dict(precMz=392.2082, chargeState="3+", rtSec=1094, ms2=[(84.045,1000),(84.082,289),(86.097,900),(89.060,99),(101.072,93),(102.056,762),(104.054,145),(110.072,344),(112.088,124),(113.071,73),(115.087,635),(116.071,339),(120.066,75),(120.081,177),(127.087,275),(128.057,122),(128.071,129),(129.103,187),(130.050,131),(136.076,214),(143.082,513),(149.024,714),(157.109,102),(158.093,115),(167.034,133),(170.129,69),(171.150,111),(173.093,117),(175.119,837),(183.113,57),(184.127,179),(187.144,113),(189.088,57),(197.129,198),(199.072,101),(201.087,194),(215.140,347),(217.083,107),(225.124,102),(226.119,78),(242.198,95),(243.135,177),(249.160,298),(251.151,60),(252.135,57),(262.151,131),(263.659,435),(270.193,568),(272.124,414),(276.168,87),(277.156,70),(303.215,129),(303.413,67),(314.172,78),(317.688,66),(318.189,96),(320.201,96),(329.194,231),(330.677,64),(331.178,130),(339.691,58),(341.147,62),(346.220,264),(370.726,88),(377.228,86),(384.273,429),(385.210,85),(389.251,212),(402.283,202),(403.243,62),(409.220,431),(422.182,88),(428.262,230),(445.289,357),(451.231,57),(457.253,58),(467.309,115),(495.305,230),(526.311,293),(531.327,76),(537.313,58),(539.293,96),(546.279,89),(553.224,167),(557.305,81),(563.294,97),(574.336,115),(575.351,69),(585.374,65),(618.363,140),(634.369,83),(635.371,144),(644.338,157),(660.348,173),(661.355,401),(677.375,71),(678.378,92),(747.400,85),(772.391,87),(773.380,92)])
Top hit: AAELESEVK(+43.01)R (90%)
PTMs: carbamylation on K9
Molecular formula: C48H83N15O19
Calculated mass: 1173.5990 Da
Bond coverage: 7 of 9
Protein: LysM domain-containing protein (NITINOP_2059, A0A0S4KRR2)
Precursor neutral mass: 1173.603 Da
Order not shown by the fragments: E5-S6
Matched peaks: 175.119 [y1], 346.220 [y2], 445.289 [y3], 574.336 [y4], 143.082 [b2], 272.124 [b3], 385.210 [b4], 157.109 [y1-H2O], 158.093 [y1-NH3], 329.194 [y2-NH3], 428.262 [y3-NH3], 557.305 [y4-NH3], 644.338 [y5-NH3], 772.391 [y6-H2O], 773.380 [y6-NH3], 115.087 [a2], 314.172 [internal AEL], 84.045 [imm E-H2O], 86.097 [imm L/I], 102.056 [imm E], 112.088 [imm R-NH3]

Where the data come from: Taxon: Candidatus Nitrospira inopinata. The peptides come from proteins digested with trypsin. How were the spectra acquired? On Q Exactive HF, using HCD.